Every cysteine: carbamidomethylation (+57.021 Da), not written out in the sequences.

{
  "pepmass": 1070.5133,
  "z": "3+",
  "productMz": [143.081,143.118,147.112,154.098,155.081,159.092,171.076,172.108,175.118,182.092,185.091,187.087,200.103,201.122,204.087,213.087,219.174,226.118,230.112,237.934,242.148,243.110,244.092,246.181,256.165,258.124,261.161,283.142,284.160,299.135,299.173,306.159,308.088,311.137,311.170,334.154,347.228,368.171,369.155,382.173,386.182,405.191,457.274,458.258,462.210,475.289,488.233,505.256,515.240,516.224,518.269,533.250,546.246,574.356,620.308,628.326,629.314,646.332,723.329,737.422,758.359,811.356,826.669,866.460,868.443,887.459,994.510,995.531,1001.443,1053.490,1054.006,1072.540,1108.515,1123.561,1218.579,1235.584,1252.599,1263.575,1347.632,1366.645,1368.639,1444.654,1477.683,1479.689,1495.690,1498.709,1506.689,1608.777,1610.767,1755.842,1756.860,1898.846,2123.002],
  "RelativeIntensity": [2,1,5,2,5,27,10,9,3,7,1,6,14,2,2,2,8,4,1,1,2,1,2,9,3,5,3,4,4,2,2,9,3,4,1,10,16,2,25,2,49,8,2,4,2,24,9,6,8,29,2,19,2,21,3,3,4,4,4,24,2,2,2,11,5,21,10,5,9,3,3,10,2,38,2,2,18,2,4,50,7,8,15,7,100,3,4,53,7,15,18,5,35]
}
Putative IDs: {"M[Oxidation]AM[Oxidation]VSEFLKQAWFIENEEQEYVQTVK": "high"}
Chemical formula: C144H217N33O46S2; Intensity explained: 69%; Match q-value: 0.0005; Protein: Annexin A1 (ANXA1, P04083); Protein positions: 1-26; Protein's organism: Homo sapiens; Precursor neutral mass: 3208.518 Da; Residues the ladder does not order: M1-W12
Interpreted peaks:
| m/z | ion |
|---|---|
| 147.11 | y1 |
| 155.08 | b2-CH4SO |
| 159.09 | Imm-W |
| 172.11 | internal QA-CO |
| 200.10 | internal QA |
| 201.12 | internal TV |
| 230.11 | internal QT |
| 244.09 | internal EN |
| 246.18 | y2 |
| 258.12 | internal AW |
| 261.16 | internal FL |
| 306.16 | internal WF-CO |
| 334.15 | internal WF |
| 347.23 | y3 |
| 386.18 | internal QAW |
| 405.19 | internal AWF |
| 457.27 | y4-H2O |
| 458.26 | y4-NH3 |
| 475.29 | y4 |
| 533.25 | internal QAWF |
| 574.36 | y5 |
| 737.42 | y6 |
| 866.46 | y7 |
| 994.51 | y8 |
| 1108.52 | b18^2+ |
| 1123.56 | y9 |
| 1235.58 | y10-NH3 |
| 1252.60 | y10 |
| 1366.65 | y11 |
| 1477.68 | y12-H2O |
| 1495.69 | y12 |
| 1608.78 | y13 |
| 1755.84 | y14 |
| 1756.86 | y14 iso1 |
| 2123.00 | y17-H2O |

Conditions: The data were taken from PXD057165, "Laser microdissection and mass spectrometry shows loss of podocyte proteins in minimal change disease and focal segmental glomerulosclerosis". Species: Homo sapiens. Experimental condition: material: kidney glomeruli (laser-microdissected, FFPE biopsy); clinical group: primary focal segmental glomerulosclerosis. Proteolysis was carried out with trypsin. Acquisition was done on Q Exactive.